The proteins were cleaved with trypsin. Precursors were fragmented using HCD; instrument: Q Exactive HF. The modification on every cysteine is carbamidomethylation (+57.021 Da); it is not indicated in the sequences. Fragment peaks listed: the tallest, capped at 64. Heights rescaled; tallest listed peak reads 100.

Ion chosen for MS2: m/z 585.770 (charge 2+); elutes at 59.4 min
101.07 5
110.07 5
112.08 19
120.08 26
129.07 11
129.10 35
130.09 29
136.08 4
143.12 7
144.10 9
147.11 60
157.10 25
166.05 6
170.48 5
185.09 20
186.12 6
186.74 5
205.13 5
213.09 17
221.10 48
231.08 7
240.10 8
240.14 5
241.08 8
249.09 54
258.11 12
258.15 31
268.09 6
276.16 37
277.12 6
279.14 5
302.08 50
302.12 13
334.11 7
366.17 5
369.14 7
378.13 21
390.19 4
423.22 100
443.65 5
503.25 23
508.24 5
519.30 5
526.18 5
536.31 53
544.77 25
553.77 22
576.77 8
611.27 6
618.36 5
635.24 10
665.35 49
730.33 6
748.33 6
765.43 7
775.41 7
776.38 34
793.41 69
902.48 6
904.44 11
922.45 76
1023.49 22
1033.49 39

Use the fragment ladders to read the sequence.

In neutral form, the 2+ precursor at m/z 585.770 has a mass of 1169.525 Da.

Reading from the C-terminal end, the y series starts at water plus a proton (19.018):
y1 147.11: +128.09 = K
y2 276.16: +129.05 = E
y3 423.22: +147.06 = F
y4 536.31: +113.09 = L/I
y5 665.35: +129.04 = E
y6 793.41: +128.06 = Q
y7 922.45: +129.04 = E
y8 1023.49: +101.04 = T
Gap from the last y ion to MH+: 147.04 = M(+15.99)

In the b series, reading runs from the N-terminus and begins at a proton (1.007):
b2 249.09: +248.08 = a gap that fits M(+15.99) + T (order open)
b3 378.13: +129.04 = E
b5 635.24: +257.11 = a gap that fits A + W, or E + Q (order open)

M[Oxidation]TEQEIFEK matches; calculated mass 1169.527 Da. Caveat: nothing in these steps tells L from I.

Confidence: 99%
Marked peaks: 147.11 y(1) | 276.16 y(2) | 423.22 y(3) | 536.31 y(4) | 665.35 y(5) | 793.41 y(6) | 922.45 y(7) | 1023.49 y(8) | 249.09 b(2) | 378.13 b(3) | 635.24 b(5) | 129.10 y(1)-H2O | 130.09 y(1)-NH3 | 258.15 y(2)-H2O | 775.41 y(6)-H2O | 776.38 y(6)-NH3 | 904.44 y(7)-H2O | 503.25 y(8)-H2O++ | 185.09 b(2)-CH4SO | 231.08 b(2)-H2O | 221.10 a(2) | 553.77 precursor-CH4SO++ | 576.77 precursor-H2O++ | 277.12 int. FE | 101.07 Q immonium | 120.08 F immonium